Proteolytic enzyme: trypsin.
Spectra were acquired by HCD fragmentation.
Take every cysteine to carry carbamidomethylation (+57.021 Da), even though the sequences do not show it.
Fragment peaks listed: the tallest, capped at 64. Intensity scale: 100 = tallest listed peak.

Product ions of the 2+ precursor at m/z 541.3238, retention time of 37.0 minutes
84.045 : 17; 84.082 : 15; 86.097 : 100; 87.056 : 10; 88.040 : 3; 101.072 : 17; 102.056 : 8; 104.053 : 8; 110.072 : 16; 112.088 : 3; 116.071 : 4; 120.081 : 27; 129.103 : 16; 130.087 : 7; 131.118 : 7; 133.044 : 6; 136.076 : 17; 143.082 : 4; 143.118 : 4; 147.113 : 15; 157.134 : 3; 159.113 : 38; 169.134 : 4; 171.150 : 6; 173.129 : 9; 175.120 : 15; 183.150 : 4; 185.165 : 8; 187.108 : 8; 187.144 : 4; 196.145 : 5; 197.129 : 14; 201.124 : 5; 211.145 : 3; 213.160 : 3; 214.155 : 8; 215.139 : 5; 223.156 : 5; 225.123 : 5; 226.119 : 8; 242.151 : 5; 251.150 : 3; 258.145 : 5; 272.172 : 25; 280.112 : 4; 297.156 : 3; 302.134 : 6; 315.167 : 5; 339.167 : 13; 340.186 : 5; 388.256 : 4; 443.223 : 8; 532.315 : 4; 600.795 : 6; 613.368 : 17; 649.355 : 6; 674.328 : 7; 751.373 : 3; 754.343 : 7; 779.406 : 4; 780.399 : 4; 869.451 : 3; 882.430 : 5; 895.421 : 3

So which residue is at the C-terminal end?
The residue is lysine (K).

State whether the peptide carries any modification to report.
Negative.

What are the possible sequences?
QLNLPQIQK
Estimated probability: 95%

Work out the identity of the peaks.
147.113 y1 | 388.256 y3 | 613.368 y5 | 242.151 b2 | 129.103 y1-18 | 130.087 y1-17 | 258.145 y2-17 | 225.123 b2-17 | 339.167 b3-17 | 101.072 a1 | 214.155 a2 | 532.315 precursor-18^2+ | 84.045 imm Q-17 | 84.082 imm K-17 | 86.097 imm L/I | 87.056 imm N

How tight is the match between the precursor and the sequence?
m/z (calc) = 541.3218; error = +3.6 ppm.

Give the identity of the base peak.
m/z 86.097 is assigned as imm L/I, that is, the immonium ion of leucine or isoleucine.

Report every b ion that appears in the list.
b2.